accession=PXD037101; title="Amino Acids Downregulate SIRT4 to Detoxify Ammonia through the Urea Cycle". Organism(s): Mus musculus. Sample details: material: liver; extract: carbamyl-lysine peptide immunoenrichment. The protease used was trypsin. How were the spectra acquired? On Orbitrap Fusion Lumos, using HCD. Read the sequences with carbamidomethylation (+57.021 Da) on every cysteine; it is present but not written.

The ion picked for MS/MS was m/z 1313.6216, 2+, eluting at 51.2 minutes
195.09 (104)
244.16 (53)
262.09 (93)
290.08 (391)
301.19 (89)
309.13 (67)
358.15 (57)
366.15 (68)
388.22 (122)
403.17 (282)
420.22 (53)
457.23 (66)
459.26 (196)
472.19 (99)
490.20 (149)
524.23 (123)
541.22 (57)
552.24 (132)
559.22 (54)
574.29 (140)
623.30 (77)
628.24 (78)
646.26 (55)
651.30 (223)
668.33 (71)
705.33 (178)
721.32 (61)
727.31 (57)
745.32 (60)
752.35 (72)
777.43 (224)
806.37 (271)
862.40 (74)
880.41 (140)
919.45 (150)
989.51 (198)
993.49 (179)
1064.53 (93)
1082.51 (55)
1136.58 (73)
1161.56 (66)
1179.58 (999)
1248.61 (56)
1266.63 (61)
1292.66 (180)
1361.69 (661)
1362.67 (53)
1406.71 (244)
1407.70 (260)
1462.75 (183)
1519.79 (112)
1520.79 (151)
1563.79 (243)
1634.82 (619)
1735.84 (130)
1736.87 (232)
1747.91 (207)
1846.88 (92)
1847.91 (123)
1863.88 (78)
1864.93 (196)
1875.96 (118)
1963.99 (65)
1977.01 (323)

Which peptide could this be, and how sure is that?
CELSSSVQTDINLPYLTMDASGPK (high)

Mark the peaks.
1179.58 [y11], 1634.82 [y15], 290.08 [b2], 403.17 [b3], 806.37 [y8], 1407.70 [y13 13C], 1406.71 [y13], 459.26 [y5], 1292.66 [y12], 705.33 [y7], 1520.79 [y14 13C], 919.45 [y9], 490.20 [b4], 574.29 [y6], 1735.84 [y16], 388.22 [y4], 1519.79 [y14], 472.19 [b4-H2O], 262.09 [a2], 1846.88 [y17-NH3], 301.19 [y3], 1161.56 [y11-H2O], 721.32 [internal PYLTMD], 745.32 [b7-H2O], 1082.51 [y10], 646.26 [b6-H2O], 559.22 [b5-H2O], 244.16 [y2]

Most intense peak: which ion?
mz=1179.58; ion=y11; description=the last 11 residues (PYLTMDASGPK), charge 1+